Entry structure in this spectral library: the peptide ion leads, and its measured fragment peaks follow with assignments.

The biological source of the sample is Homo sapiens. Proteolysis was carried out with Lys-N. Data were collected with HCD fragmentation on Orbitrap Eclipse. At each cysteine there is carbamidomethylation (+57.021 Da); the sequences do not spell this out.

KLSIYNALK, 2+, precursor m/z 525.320
'120.071': 2
'120.081': 22
'129.090': 3
'129.102': 100 <y1-H2O>
'129.112': 2
'130.050': 3
'130.086': 7 <y1-NH3>
'133.061': 6
'136.075': 17 <immonium Y>
'144.004': 2
'147.112': 13 <y1>
'155.081': 3
'163.071': 9
'172.108': 3
'173.128': 3
'175.086': 3
'185.164': 6
'197.102': 4
'197.164': 10
'201.122': 3
'213.160': 3
'214.189': 3 <a2>
'224.175': 5 <b2-H2O>
'225.157': 4 <b2-NH3>
'229.034': 8
'235.116': 3
'241.872': 2
'242.186': 7 <b2>
'260.198': 4 <y2>
'270.671': 7
'278.113': 6
'303.184': 2 <b5(2+)>
'305.582': 2
'331.232': 6 <y3>
'336.990': 2
'337.216': 5
'349.150': 6 <int. YNA>
'372.248': 3
'397.684': 2
'410.249': 3
'428.249': 4 <y4-NH3>
'434.247': 3
'445.274': 7 <y4>
'471.610': 5
'471.943': 6
'478.231': 3 <int. SIYN>
'491.288': 8
'491.624': 4
'496.807': 4
'506.626': 4
'511.286': 3
'514.289': 4
'516.806': 8 <precursor-NH3(2+)>
'519.630': 4
'519.965': 5
'520.293': 5
'531.258': 5
'532.241': 4
'532.330': 7
'549.270': 9
'553.844': 7
'567.845': 18
'591.307': 3 <y5-NH3>
'605.366': 4 <b5>
'608.336': 15 <y5>
'624.834': 3
'627.390': 11
'627.881': 5
'628.339': 4
'641.379': 20
'662.347': 5
'681.371': 5
'681.888': 4
'686.371': 3
'698.394': 16
'702.385': 4 <b6-NH3>
'706.927': 3
'715.373': 3
'719.403': 3 <b6>
'721.415': 7 <y6>
'773.418': 5 <b7-NH3>
'790.445': 10 <b7>
'808.455': 56 <y7>
'813.416': 3
'854.518': 8
'903.522': 3 <b8>
'921.539': 30 <y8>
'931.517': 4
'991.504': 3
Match confidence: high, 99%